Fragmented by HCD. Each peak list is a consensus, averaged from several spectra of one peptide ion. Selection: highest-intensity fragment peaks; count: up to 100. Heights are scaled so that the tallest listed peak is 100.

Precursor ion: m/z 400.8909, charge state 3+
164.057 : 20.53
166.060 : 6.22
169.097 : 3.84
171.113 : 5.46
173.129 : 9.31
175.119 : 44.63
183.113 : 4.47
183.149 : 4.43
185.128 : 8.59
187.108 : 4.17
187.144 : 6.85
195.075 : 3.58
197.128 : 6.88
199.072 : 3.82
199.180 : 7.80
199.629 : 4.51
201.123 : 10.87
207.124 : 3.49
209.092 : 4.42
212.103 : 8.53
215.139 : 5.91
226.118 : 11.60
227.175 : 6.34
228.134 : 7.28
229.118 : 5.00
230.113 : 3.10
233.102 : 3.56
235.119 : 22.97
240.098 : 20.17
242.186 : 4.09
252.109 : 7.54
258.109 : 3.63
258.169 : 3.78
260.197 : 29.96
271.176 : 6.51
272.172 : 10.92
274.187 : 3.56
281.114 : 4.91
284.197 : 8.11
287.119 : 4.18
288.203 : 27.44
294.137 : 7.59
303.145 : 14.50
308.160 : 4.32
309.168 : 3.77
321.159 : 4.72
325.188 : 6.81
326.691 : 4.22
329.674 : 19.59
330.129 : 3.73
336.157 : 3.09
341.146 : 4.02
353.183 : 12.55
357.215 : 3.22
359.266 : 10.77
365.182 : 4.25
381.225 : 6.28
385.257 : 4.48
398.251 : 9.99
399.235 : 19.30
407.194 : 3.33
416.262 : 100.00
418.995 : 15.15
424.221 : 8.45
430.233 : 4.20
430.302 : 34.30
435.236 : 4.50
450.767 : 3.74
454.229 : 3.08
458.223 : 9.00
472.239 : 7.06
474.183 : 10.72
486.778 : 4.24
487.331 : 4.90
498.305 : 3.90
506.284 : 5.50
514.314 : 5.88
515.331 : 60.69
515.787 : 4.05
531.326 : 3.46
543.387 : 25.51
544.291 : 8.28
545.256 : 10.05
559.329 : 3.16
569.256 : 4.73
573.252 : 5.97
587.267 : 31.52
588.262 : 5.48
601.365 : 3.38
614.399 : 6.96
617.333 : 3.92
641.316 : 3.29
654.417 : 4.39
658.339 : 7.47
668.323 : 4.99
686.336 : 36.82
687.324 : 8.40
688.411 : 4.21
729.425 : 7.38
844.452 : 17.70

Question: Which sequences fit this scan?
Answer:
1. LDKDDVVQLR - 0.99

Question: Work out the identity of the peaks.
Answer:
* 175.119 = y1
* 288.203 = y2
* 416.262 = y3
* 515.331 = y4
* 258.169 = y4²⁺
* 614.399 = y5
* 729.425 = y6
* 844.452 = y7
* 486.778 = y8²⁺
* 544.291 = y9²⁺
* 229.118 = b2
* 357.215 = b3
* 472.239 = b4
* 587.267 = b5
* 294.137 = b5²⁺
* 686.336 = b6
* 271.176 = y2-NH3
* 398.251 = y3-H2O
* 399.235 = y3-NH3
* 498.305 = y4-NH3
* 454.229 = b4-H2O
* 569.256 = b5-H2O
* 668.323 = b6-H2O
* 201.123 = a2
* 658.339 = a6
* 228.134 = int(VQ)
* 330.129 = int(DDV)
* 458.223 = int(KDDV)
* 474.183 = int(DKDD)
* 588.262 = b5 iso1

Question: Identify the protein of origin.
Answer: Multidrug resistance protein MdtE (mdtE, P37636), residues 322 to 331.